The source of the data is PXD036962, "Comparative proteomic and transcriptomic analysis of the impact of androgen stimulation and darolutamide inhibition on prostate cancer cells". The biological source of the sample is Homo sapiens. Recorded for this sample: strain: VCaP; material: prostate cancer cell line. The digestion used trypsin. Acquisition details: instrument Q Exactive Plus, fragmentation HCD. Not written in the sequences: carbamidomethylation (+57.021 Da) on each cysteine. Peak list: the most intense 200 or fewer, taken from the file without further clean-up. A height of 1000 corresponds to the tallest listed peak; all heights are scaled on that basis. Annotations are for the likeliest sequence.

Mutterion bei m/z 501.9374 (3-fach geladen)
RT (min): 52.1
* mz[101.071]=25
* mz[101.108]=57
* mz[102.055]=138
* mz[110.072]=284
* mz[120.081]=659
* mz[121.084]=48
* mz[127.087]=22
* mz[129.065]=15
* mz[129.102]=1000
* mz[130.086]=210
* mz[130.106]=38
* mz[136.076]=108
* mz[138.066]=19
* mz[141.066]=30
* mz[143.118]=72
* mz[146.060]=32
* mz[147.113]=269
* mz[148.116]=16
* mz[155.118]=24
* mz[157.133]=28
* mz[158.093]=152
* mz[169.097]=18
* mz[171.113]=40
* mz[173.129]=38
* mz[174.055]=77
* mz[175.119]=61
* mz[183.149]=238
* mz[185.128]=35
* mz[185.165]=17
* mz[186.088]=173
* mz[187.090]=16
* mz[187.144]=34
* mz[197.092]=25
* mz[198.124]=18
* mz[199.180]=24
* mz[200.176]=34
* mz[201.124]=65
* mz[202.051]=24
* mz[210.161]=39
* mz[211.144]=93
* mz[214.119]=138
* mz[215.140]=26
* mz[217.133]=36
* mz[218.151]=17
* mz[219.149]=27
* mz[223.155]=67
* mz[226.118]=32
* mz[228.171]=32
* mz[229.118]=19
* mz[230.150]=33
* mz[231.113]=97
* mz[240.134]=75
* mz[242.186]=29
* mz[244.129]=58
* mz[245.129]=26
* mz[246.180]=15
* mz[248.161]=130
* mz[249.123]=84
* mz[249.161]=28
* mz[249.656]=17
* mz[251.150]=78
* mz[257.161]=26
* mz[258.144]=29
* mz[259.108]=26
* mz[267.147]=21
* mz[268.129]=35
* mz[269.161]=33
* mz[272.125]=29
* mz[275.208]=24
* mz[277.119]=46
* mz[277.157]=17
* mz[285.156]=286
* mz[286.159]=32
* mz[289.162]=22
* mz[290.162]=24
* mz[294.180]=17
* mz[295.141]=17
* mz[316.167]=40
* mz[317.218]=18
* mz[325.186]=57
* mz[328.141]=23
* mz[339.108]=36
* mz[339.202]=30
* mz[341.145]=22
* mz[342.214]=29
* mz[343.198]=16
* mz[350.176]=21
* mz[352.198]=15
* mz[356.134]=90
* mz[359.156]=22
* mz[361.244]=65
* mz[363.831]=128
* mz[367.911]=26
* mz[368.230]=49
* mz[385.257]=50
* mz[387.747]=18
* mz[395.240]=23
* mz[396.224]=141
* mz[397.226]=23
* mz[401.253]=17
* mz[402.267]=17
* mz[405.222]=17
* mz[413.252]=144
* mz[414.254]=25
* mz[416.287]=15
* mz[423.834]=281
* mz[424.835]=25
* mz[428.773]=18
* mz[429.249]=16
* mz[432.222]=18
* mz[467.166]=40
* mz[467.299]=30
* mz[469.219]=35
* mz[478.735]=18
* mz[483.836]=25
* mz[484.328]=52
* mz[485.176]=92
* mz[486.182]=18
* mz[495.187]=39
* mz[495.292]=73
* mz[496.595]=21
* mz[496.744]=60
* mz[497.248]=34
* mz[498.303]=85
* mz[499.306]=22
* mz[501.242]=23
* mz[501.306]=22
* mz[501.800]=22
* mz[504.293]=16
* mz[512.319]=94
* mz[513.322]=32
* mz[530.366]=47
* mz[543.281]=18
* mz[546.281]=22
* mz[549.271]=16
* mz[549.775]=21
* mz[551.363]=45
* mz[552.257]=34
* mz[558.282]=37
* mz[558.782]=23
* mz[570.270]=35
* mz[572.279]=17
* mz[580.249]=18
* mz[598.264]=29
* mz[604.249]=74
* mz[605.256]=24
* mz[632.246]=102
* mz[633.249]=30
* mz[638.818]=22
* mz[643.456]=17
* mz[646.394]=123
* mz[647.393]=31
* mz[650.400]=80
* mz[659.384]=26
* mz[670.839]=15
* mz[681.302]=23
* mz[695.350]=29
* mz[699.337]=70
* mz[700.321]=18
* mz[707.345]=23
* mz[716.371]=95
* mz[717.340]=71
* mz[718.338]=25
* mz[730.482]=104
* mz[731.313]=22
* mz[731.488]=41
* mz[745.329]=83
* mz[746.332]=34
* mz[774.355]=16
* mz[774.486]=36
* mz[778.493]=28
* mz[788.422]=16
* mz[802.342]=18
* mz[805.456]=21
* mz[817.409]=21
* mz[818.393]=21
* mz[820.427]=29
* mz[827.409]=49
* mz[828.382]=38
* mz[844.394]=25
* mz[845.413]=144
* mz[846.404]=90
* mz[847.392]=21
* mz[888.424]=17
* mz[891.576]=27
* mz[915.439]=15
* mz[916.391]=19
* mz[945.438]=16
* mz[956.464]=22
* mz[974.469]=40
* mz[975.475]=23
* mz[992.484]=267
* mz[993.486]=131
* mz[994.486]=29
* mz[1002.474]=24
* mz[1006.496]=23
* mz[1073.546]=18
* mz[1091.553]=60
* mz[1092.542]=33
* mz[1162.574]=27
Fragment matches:
129.102 y1-H2O
120.081 imm. F
285.156 int(VNA)
110.072 imm. H
147.113 y1
992.484 y7
130.086 y1-NH3
845.413 y6
413.252 b4
396.224 b4-NH3
102.055 imm. E
993.486 y7 iso1
248.161 y2
632.246 int(FEW(+31.99)H)
716.371 y5
512.319 b5
211.144 b2-NH3
485.176 int(EW(+31.99)H)
498.303 y4
495.292 b5-NH3
361.244 y3
496.744 y7(2+)
1091.553 y8
325.186 b3-NH3
101.108 a1
484.328 a5
385.257 a4
827.409 y6-H2O
121.084 imm. F iso1
974.469 y7-H2O
467.166 int(EW(+31.99)H-H2O)
210.161 b2-H2O
495.187 int(FEW(+31.99))
130.106 y1-H2O iso1
828.382 y6-NH3
469.219 int(W(+31.99)HI)
570.270 int(W(+31.99)HIT)
200.176 a2
497.248 y7(2+) iso1
230.150 y2-H2O
513.322 b5 iso1
228.171 b2
286.159 int(VNA) iso1
633.249 int(FEW(+31.99)H) iso1
598.264 int(EW(+31.99)HI)
342.214 b3
994.486 y7 iso2
249.161 y2 iso1
659.384 b6
414.254 b4 iso1
975.475 y7-H2O iso1
1006.496 b8
397.226 b4-NH3 iso1
395.240 b4-H2O
638.818 y10(2+)
499.306 y4 iso1
546.281 y8(2+)
350.176 y5-NH3(2+)
432.222 int(NAVF)
486.182 int(EW(+31.99)H) iso1
198.124 b4-H2O(2+)
1073.546 y8-H2O
572.279 b9(2+)
249.656 y4(2+)
148.116 y1 iso1
352.198 int(HIT)
670.839 b11-NH3(2+)
Peptide call: KVNAVFEW(+31.99)HITK
Confidence: strong, 90%
Also possible: nothing close
Chemical formula: C70H106N18O19 | Monoisotopic mass: 1502.7882 Da | Explained intensity: 52% | Bonds covered: 10 of 11 | Protein match: Peroxisomal multifunctional enzyme type 2 (HSD17B4, P51659) | Protein positions: 645-656 | Taxon: Homo sapiens | Neutral mass: 1502.790 Da | Order not shown by the fragments: K1-V2